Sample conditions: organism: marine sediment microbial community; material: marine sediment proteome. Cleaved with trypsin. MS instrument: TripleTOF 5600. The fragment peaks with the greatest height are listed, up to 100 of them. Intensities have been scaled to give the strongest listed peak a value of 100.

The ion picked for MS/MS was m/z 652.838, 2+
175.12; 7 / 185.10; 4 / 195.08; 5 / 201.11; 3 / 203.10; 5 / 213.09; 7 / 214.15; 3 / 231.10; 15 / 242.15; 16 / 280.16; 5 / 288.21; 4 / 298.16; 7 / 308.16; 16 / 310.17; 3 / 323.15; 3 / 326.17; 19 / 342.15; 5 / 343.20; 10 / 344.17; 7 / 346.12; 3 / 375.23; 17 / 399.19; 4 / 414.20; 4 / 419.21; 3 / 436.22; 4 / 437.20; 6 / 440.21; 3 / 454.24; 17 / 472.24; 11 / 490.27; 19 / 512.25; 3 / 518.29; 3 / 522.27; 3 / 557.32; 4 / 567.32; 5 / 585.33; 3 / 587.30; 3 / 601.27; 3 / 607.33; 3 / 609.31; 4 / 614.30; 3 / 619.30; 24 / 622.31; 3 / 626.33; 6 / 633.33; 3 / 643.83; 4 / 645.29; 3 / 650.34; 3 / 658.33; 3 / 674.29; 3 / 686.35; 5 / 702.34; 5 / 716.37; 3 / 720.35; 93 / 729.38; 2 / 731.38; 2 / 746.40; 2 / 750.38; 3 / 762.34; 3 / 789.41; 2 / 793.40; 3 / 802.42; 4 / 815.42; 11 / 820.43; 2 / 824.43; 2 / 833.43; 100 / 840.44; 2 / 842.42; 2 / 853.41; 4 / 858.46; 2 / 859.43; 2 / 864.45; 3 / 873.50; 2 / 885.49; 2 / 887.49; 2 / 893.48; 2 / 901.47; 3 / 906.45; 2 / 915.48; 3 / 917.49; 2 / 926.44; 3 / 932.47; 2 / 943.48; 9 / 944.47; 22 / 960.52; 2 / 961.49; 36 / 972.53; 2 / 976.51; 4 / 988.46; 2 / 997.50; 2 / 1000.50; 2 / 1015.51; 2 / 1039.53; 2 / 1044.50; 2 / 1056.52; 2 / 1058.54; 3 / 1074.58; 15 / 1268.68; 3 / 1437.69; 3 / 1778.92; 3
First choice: ETLQLTEDSLR
ID confidence: very high, 99%
Other contenders: none close
Modified residues: none
Chemical formula: C54H93N15O22
Backbone bonds with an ion: 9 of 10
Neutral mass: 1303.661 Da
Stretches of unproven order: E1-T2
Marked peaks:
175.12	y1 +R
288.21	y2 +L
375.23	y3 +S
490.27	y4 +D
619.30	y5 +E
720.35	y6 +T
833.43	y7 +L
961.49	y8 +Q
1074.58	y9 +L
231.10	b2 +ET
472.24	b4 +LQ
585.33	b5 +L
815.42	b7 +TE
702.34	y6-H2O
943.48	y8-H2O
944.47	y8-NH3
213.09	b2-H2O
326.17	b3-H2O
454.24	b4-H2O
567.32	b5-H2O
643.83	p-H2O^2
242.15	int(LQ)
343.20	int(TLQ)
346.12	int(TED)